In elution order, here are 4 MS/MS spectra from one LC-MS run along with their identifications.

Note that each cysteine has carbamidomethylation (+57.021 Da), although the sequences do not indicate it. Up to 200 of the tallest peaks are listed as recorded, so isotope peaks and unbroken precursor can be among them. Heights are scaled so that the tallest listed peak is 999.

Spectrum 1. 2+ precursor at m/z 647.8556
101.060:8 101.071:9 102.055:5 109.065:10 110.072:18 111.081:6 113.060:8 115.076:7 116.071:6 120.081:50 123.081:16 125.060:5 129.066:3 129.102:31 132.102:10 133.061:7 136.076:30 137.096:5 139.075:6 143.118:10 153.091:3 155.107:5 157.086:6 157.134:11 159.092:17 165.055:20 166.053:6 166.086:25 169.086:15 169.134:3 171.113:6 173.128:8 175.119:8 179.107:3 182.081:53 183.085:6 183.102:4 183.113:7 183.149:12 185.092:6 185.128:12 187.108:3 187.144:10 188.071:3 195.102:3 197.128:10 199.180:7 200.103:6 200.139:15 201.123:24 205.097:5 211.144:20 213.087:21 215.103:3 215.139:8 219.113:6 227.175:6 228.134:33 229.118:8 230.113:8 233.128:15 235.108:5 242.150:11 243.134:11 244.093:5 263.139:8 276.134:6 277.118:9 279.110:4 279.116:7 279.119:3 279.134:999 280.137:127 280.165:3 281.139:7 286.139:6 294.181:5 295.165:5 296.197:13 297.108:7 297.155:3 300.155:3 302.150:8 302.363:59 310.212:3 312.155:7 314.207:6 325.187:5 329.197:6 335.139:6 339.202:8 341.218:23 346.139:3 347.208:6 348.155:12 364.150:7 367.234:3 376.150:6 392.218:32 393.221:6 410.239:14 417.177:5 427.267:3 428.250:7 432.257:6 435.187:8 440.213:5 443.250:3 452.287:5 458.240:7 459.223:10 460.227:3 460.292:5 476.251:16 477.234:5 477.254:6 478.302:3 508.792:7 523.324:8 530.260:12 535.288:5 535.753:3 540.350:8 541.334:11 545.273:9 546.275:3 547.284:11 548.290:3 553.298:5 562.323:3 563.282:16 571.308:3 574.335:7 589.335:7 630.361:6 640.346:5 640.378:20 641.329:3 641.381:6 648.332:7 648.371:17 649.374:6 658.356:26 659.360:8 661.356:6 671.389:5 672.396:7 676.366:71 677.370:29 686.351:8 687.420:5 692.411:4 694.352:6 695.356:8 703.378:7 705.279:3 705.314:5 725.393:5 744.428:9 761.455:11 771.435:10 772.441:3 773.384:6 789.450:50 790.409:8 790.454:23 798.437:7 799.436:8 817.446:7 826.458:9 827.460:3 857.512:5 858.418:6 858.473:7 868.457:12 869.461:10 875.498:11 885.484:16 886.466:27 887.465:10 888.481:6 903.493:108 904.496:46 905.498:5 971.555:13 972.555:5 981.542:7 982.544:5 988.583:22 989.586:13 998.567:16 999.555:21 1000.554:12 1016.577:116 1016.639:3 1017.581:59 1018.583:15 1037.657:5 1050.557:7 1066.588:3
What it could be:
* KAFESIINLPY	99%
Theoretical neutral mass: 1293.6969 Da | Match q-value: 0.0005 | Peptide ends: one end was not made by the enzyme
Labelled peaks:
mz,ion
102.055,imm. E
120.081,imm. F
136.076,imm. Y
173.128,SI-CO internal
182.081,y1
183.085,y1 M+1
183.113,b2-NH3
183.149,LP-CO internal
199.180,II-CO internal
200.139,b2
201.123,SI internal
211.144,LP internal
219.113,AF internal
227.175,II internal
228.134,IN internal
277.118,FE internal
279.134,y2
280.137,y2 M+1
281.139,y2 M+2
296.197,SII-H2O internal
314.207,SII internal
325.187,NLP internal
329.197,b3-H2O
341.218,IIN internal
346.139,FES-H2O internal
347.208,b3
348.155,AFE internal
364.150,FES internal
392.218,y3
393.221,y3 M+1
428.250,SIIN internal
435.187,AFES internal
443.250,b8-H2O^2
458.240,b4-H2O
459.223,b4-NH3
460.227,b4-NH3 M+1
476.251,b4
477.234,FESI internal
477.254,b4 M+1
508.792,b9^2
535.288,a5
545.273,b5-H2O
546.275,b5-H2O M+1
563.282,b5
648.371,a6
649.374,a6 M+1
658.356,b6-H2O
659.360,b6-H2O M+1
676.366,b6
677.370,b6 M+1
761.455,a7
771.435,b7-H2O
772.441,b7-H2O M+1
789.450,b7
790.454,b7 M+1
875.498,a8
885.484,b8-H2O
886.466,b8-NH3
887.465,b8-NH3 M+1
903.493,b8
904.496,b8 M+1
905.498,b8 M+2
988.583,a9
989.586,a9 M+1
998.567,b9-H2O
999.555,b9-NH3
1000.554,b9-NH3 M+1
1016.577,b9
1017.581,b9 M+1
1018.583,b9 M+2

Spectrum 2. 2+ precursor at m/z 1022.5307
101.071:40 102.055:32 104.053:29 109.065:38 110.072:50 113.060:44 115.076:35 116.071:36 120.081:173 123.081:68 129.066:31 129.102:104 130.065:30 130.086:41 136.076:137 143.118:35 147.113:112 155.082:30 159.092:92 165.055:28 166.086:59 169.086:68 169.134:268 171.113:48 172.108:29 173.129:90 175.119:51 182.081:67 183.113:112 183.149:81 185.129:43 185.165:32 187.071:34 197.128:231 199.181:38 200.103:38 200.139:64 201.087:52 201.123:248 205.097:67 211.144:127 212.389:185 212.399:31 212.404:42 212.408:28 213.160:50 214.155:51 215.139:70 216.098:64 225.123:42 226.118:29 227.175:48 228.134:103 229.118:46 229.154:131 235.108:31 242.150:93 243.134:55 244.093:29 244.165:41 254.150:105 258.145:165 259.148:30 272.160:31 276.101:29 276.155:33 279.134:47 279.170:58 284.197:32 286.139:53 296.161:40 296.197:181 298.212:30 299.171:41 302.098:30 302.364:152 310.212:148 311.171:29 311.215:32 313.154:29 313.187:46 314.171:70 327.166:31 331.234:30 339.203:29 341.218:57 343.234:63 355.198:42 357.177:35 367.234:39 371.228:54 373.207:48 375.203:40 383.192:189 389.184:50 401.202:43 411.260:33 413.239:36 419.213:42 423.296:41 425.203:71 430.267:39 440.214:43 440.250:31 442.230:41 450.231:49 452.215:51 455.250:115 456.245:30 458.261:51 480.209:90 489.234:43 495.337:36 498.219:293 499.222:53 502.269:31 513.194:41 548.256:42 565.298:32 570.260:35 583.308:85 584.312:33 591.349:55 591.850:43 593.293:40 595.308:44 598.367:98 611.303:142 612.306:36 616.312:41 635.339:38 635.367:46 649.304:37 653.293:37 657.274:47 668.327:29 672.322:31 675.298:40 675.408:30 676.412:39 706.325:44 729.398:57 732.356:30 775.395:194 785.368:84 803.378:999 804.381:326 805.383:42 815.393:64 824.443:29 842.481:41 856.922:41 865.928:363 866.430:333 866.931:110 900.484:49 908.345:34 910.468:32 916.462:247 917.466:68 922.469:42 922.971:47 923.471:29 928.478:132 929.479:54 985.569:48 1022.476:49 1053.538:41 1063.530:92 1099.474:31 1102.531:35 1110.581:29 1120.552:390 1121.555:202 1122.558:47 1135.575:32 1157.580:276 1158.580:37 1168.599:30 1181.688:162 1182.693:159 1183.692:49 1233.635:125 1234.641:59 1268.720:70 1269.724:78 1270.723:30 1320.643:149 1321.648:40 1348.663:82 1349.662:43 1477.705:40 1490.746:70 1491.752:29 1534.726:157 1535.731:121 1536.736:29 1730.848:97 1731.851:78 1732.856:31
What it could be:
* VTIPVGEDIGFLPGTEE(me)EK	85%
* VTIPVGEDIGFLPGTEEE(me)K	5%
Theoretical neutral mass: 2043.0412 Da | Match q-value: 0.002
Labelled peaks (best match):
mz,ion
102.055,imm. E
120.081,imm. F
129.102,y1-H2O
130.086,y1-NH3
147.113,y1
173.129,a2
183.113,b2-H2O
201.123,b2
254.150,PVG internal
258.145,y2-H2O
259.148,y2-H2O M+1
276.155,y2
286.139,VGE internal
296.197,b3-H2O
302.098,GED internal
310.212,IPV internal
311.215,IPV internal M+1
367.234,IPVG internal
383.192,PVGE internal
401.202,y3-H2O
411.260,b4
419.213,y3
498.219,PVGED internal
499.222,PVGED internal M+1
548.256,y4
611.303,PVGEDI internal
612.306,PVGEDI internal M+1
649.304,y5
657.274,PGTEE(me)E internal
706.325,y6
785.368,y7-H2O
803.378,y7
804.381,y7 M+1
805.383,y7 M+2
856.922,y16-H2O^2
865.928,y16^2
866.430,y16^2 M+1
866.931,y16^2 M+2
916.462,y8
917.466,y8 M+1
922.469,y17^2
922.971,y17^2 M+1
923.471,y17^2 M+2
1063.530,y9
1110.581,b11-H2O
1120.552,y10
1121.555,y10 M+1
1122.558,y10 M+2
1233.635,y11
1234.641,y11 M+1
1348.663,y12
1349.662,y12 M+1
1477.705,y13
1534.726,y14
1535.731,y14 M+1
1536.736,y14 M+2
1730.848,y16
1731.851,y16 M+1
1732.856,y16 M+2

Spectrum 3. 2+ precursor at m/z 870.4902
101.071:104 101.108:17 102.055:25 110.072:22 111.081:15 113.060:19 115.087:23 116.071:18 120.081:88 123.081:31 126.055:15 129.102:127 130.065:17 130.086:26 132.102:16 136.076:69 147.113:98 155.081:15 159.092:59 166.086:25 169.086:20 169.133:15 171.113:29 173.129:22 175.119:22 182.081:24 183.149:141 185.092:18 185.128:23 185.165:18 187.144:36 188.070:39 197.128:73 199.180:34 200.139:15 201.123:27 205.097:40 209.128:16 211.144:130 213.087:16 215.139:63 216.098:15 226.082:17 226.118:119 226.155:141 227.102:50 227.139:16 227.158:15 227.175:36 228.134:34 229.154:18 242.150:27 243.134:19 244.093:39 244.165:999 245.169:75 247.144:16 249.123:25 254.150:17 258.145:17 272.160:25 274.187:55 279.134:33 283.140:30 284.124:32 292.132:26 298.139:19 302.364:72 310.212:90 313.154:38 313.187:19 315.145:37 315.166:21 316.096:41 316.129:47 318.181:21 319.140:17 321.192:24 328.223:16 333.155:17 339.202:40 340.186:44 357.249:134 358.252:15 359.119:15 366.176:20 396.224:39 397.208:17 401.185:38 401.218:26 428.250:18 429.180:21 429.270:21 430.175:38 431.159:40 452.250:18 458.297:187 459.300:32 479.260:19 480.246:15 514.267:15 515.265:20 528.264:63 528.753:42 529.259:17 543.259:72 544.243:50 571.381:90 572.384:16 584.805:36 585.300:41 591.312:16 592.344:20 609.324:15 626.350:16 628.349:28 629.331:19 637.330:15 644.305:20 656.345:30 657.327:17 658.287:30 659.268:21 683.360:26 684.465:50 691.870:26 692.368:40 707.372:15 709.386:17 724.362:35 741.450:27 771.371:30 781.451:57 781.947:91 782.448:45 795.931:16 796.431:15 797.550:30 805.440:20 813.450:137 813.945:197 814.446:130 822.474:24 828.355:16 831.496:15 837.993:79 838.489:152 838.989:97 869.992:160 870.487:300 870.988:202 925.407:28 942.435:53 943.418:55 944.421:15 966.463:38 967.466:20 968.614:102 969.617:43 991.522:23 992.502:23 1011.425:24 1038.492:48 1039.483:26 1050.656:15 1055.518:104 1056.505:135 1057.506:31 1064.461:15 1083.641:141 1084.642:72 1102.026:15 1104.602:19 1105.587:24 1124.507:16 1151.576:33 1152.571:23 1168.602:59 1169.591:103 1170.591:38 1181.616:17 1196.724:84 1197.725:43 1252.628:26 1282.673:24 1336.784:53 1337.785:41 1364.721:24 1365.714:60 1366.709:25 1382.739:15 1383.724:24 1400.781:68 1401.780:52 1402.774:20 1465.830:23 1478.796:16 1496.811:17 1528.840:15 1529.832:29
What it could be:
* LPQGM(ox)IDGNLLITLPK picked at isotope +1	90%
Theoretical neutral mass: 1737.9699 Da
Labelled peaks:
mz,ion
101.071,imm. Q
101.108,imm. K
129.102,y1-H2O
130.086,y1-NH3
147.113,y1
183.149,a2
187.144,IT-CO internal
197.128,IT-H2O internal
199.180,LL-CO internal
200.139,NL-CO internal
211.144,b2
215.139,IT internal
226.118,PQ internal
226.155,y2-H2O
227.139,y2-NH3
227.158,y2-H2O M+1
227.175,LL internal
228.134,NL internal
244.165,y2
245.169,y2 M+1
283.140,PQG internal
310.212,LIT-H2O internal
321.192,b3-H2O
328.223,LIT internal
339.202,b3
357.249,y3
358.252,y3 M+1
396.224,b4
430.175,PQGM(ox) internal
458.297,y4
459.300,y4 M+1
479.260,b5-CH4SO
515.265,a5
543.259,b5
571.381,y5
572.384,y5 M+1
592.344,b6-CH4SO
628.349,a6
656.345,b6
658.287,PQGM(ox)ID internal
684.465,y6
707.372,b7-CH4SO
771.371,b7
781.451,y15-CH4SO^2
781.947,y15-CH4SO^2 M+1
782.448,y15-CH4SO^2 M+2
797.550,y7
813.450,y15^2
813.945,y15^2 M+1
814.446,y15^2 M+2
837.993,p-CH4SO^2
838.489,p-CH4SO^2 M+1
838.989,p-CH4SO^2 M+2
869.992,p^2
870.487,p^2 M+1
870.988,p^2 M+2
925.407,b9-NH3
942.435,b9
968.614,y9
969.617,y9 M+1
991.522,b10-CH4SO
1038.492,b10-NH3
1055.518,b10
1083.641,y10
1084.642,y10 M+1
1104.602,b11-CH4SO
1151.576,b11-NH3
1152.571,b11-NH3 M+1
1168.602,b11
1196.724,y11
1197.725,y11 M+1
1336.784,y13-CH4SO
1337.785,y13-CH4SO M+1
1364.721,b13-H2O
1365.714,b13-NH3
1366.709,b13-NH3 M+1
1382.739,b13
1400.781,y13
1401.780,y13 M+1
1402.774,y13 M+2
1478.796,b14-NH3
1528.840,y14
1529.832,y14 M+1

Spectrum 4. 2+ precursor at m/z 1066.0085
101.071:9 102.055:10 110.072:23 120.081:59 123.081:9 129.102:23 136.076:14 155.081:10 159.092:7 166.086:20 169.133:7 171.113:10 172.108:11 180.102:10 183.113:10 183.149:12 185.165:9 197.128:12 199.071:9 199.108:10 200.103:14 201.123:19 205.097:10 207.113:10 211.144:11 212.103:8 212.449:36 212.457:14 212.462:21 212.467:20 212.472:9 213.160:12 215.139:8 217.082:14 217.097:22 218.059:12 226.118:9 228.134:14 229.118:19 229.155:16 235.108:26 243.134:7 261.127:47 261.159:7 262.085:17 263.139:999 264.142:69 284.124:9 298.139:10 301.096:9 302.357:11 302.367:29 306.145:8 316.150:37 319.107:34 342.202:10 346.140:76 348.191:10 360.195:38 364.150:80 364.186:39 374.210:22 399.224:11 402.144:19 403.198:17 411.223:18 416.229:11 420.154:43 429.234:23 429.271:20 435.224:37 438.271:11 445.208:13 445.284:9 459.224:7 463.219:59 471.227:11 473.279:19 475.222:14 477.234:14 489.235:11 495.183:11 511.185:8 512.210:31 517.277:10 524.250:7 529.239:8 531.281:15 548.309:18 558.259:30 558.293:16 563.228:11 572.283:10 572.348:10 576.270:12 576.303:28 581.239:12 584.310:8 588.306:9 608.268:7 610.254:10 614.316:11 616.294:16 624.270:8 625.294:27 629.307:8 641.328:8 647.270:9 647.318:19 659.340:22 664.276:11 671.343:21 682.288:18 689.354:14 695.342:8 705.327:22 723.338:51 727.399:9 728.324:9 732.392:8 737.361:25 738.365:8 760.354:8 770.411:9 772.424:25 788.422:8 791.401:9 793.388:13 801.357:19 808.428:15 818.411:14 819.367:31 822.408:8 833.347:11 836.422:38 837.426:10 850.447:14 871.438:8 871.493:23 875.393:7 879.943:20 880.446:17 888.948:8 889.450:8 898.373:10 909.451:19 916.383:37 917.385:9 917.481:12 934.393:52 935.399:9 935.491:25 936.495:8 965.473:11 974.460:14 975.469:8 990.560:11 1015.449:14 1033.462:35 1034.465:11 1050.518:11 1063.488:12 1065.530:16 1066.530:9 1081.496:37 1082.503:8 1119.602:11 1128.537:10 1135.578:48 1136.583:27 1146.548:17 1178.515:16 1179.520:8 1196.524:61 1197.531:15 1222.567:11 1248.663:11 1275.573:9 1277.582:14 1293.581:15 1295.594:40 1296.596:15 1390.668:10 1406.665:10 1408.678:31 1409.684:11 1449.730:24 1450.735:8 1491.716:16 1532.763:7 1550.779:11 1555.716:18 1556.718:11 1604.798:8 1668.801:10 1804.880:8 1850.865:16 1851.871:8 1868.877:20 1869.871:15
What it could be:
* FSEVLM(ox)LVDGDKVTCGTPF	99%
Theoretical neutral mass: 2130.0013 Da | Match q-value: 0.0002 | Protein match: Large ribosomal subunit protein bL21 (rplU, Q5ZS68) | Position in protein: 35-53 | Peptide ends: one end was not made by the enzyme
Labelled peaks:
mz,ion
102.055,imm. E
120.081,imm. F
166.086,y1
171.113,TP-CO internal
183.113,VT-H2O internal
185.165,VL-CO internal
199.071,SE-H2O internal
199.108,TP internal
201.123,VT internal
207.113,a2
213.160,VL internal
217.082,SE internal
217.097,b2-H2O
218.059,CG internal
229.118,EV internal
235.108,b2
261.127,LM(ox) internal
262.085,TC internal
263.139,y2
264.142,y2 M+1
298.139,SEV-H2O internal
301.096,TCG-H2O internal
316.150,SEV internal
319.107,TCG internal
342.202,EVL internal
346.140,b3-H2O
360.195,VLM(ox) internal
364.150,b3
364.186,y3
374.210,LM(ox)L internal
403.198,y4-H2O
420.154,TCGT internal
429.234,SEVL internal
435.224,a4
445.208,b4-H2O
463.219,b4
473.279,VLM(ox)L internal
475.222,M(ox)LVD internal
489.235,EVLM(ox) internal
548.309,a5
558.293,b5-H2O
563.228,y5-H2O
576.303,b5
581.239,y5
659.340,b6-CH4SO
664.276,y6-H2O
682.288,y6
695.342,a6
705.327,b6-H2O
723.338,b6
772.424,b7-CH4SO
808.428,a7
818.411,b7-H2O
836.422,b7
837.426,b7 M+1
871.493,b8-CH4SO
909.451,y8
917.481,b8-H2O
935.491,b8
936.495,b8 M+1
974.460,b18-H2O^2
1050.518,b9
1063.488,y10-H2O
1081.496,y10
1082.503,y10 M+1
1178.515,y11-H2O
1179.520,y11-H2O M+1
1196.524,y11
1197.531,y11 M+1
1222.567,b11
1277.582,y12-H2O
1295.594,y12
1296.596,y12 M+1
1390.668,y13-H2O
1408.678,y13
1409.684,y13 M+1
1449.730,b13
1450.735,b13 M+1
1491.716,y14-CH4SO
1532.763,b14-H2O
1550.779,b14
1555.716,y14
1556.718,y14 M+1
1604.798,y15-CH4SO
1668.801,y15
1804.880,b17-CH4SO
1850.865,b17-H2O
1851.871,b17-H2O M+1
1868.877,b17
1869.871,b17 M+1

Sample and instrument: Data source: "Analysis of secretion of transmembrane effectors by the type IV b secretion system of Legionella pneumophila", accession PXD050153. Origin (species): Legionella pneumophila. The study asks how transmembrane-domain effectors of Legionella pneumophila are secreted by the type IVb (Dot/Icm) secretion system. Bacterial crude membranes were separated on a sucrose density gradient into 12 fractions, and fractions were analysed by in-gel digestion and LC-MS/MS to profile effector localisation. Some inner membrane samples were urea-extracted before analysis. Proteins were proteolysed with trypsin. Acquisition: HCD on Q Exactive.